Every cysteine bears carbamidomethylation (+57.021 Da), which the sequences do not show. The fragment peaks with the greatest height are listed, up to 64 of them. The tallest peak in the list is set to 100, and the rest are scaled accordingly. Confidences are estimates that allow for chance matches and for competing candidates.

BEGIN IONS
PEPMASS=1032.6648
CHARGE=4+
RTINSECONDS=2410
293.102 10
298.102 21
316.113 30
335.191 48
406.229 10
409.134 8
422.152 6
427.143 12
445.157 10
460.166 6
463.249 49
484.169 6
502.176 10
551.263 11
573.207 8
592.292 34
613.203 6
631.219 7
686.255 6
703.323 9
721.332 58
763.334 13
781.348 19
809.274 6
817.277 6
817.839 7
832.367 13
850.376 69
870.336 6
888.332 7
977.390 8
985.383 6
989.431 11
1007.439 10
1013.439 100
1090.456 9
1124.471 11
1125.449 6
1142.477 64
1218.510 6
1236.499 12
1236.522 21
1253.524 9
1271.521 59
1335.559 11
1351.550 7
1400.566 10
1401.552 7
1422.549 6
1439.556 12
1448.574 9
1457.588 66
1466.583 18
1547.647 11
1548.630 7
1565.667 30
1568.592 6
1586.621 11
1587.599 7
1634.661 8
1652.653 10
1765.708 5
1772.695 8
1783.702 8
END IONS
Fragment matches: 335.191 -> y3 +STK, 406.229 -> y4 +A, 463.249 -> y5 +G, 592.292 -> y6 +E, 721.332 -> y7 +E, 850.376 -> y8 +E, 1013.439 -> y9 +Y, 1142.477 -> y10 +E, 1271.521 -> y11 +E, 1400.566 -> y12 +E, 1457.588 -> y13 +G, 1586.621 -> y14 +E, 1772.695 -> y16 +GE, 781.348 -> b7, 1007.439 -> b9 +PE, 1565.667 -> b14, 703.323 -> y7-H2O, 832.367 -> y8-H2O, 1124.471 -> y10-H2O, 1125.449 -> y10-NH3, 1253.524 -> y11-H2O, 763.334 -> b7-H2O, 989.431 -> b9-H2O, 1547.647 -> b14-H2O, 1548.630 -> b14-NH3, 817.839 -> b15-H2O++, 298.102 -> GEE-H2O internal, 316.113 -> GEE internal, 422.152 -> EEY internal, 445.157 -> EEGE internal, 460.166 -> TQDD internal
Call: ETPTSHQPETQDDVSMADAGEEGEEGEEEYEEEGASTK
Confidence: 0.90
Next best: nothing close
Mods: none | Precursor error: -1.3 ppm | Bond coverage: 16 of 37 | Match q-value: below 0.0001 | From protein: DNA-directed RNA polymerases I and III subunit RPAC2 (SMACR_08854, A0A8S8ZVK2) | Species: Sordaria macrospora | Neutral mass: 4126.630 Da

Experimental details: The sample is from Sordaria macrospora. Recorded for this sample: strain: R19027 (wild type); genotype: wild type; genome: PRJNA391581; material: mycelium; time: 7 days; medium: BMM liquid medium; method: trypsin digestion, pH 8. enzyme=trypsin.